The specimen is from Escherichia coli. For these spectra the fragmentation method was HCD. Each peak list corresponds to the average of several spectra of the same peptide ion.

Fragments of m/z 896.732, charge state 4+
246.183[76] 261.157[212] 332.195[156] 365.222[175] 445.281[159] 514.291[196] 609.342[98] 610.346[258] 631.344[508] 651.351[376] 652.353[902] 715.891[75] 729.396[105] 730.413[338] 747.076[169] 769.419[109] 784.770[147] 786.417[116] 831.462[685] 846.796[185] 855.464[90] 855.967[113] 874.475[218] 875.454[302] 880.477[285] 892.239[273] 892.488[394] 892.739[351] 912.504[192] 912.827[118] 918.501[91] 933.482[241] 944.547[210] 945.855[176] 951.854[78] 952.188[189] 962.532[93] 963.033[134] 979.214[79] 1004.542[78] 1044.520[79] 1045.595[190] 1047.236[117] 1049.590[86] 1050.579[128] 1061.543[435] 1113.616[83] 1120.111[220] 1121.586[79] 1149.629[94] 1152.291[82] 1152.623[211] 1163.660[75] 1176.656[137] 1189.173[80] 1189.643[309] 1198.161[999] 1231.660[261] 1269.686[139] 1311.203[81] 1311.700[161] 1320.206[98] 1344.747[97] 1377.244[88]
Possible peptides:
1) KGSSLQQGFQKPAQAVN[Deamidated]RDVVIGETITVGELANK [98%]
Formula: C155H259N45O52; Share of listed intensity explained: 56%; Protein: Translation initiation factor IF-2 (infB, P0A705); Location: 291-324; Protein's organism: Escherichia coli
Annotation:
| m/z | ion |
|---|---|
| 261.16 | y2 |
| 332.20 | y3 |
| 445.28 | y4 |
| 631.34 | y6 |
| 730.41 | y7 |
| 831.46 | y8 |
| 944.55 | y9 |
| 1045.60 | y10 |
| 1231.66 | y12 |
| 1344.75 | y13 |
| 1149.63 | y22^2 |
| 1198.16 | y23^2 |
| 1152.62 | y33^3 |
| 729.40 | b7 |
| 786.42 | b8 |
| 933.48 | b9 |
| 1061.54 | b10 |
| 1189.64 | b11 |
| 1377.24 | b26^2 |
| 918.50 | b26^3 |
| 952.19 | b27^3 |
| 1047.24 | b30^3 |
| 514.29 | y10-H2O^2 |
| 1044.52 | b10-NH3 |
| 1311.70 | b25-H2O^2 |
| 892.24 | precursor-H2O^4 |
| 892.49 | precursor-NH3^4 |
| 892.74 | precursor-NH3^4+i |